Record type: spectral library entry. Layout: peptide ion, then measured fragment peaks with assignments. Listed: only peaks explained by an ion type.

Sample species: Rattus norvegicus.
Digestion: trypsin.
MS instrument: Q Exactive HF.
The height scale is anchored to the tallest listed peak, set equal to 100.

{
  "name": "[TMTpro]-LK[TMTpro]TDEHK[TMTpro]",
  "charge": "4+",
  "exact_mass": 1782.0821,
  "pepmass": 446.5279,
  "mz": [110.071,249.098,267.109,305.215,418.299,451.320,588.379,649.385,699.411,717.422,832.449,850.601,933.496,951.649,1066.676,1167.723,1195.720,1332.776,1783.090],
  "relInt": [98.97,8.99,10.39,32.20,9.18,100.00,58.40,6.25,26.90,18.19,6.24,15.82,5.02,5.36,94.43,19.76,57.23,8.25,30.64],
  "annotation": ["immonium H","EH-H2O internal","EH internal","cleaved tag","b1","y1","y2","K[TMTpro]TD internal","y3-H2O","y3","y4","b2","y5","b3","b4","a5","b5","b6","p"]
}
ID confidence: very high, 99%

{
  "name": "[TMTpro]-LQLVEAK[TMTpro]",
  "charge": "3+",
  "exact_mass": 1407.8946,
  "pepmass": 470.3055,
  "mz": [201.123,226.164,229.118,305.214,390.304,418.298,451.320,518.362,522.357,546.357,631.446,633.389,642.415,651.400,659.441,730.515,750.468,758.510,887.552],
  "relInt": [2.86,2.25,3.03,9.34,4.87,32.10,34.67,7.70,32.84,100.00,11.11,9.28,1.79,35.99,66.85,1.53,5.09,7.57,1.29],
  "annotation": ["VE-CO internal","y1 2+","VE internal","cleaved tag","a1","b1","y1","a2","y2","b2","a3","y3-H2O","b3-NH3","y3","b3","a4","y4","b4","b5"]
}
ID confidence: very high, 99%

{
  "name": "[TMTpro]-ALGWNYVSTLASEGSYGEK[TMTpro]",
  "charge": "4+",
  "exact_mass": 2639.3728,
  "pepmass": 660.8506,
  "mz": [136.076,159.092,305.215,348.257,376.252,451.320,489.336,546.360,562.353,580.363,637.385,704.442,732.438,800.447,846.480,1009.544,1010.546],
  "relInt": [100.00,17.74,11.49,6.52,10.84,62.01,16.30,33.81,5.73,16.81,52.15,5.98,8.22,14.81,23.84,25.42,25.59],
  "annotation": ["immonium Y","immonium W","cleaved tag","a1","b1","y1","b2","b3","y2-H2O","y2","y3","a4","b4","y4","b5","b6","b6 isotope"]
}
ID confidence: very high, 99%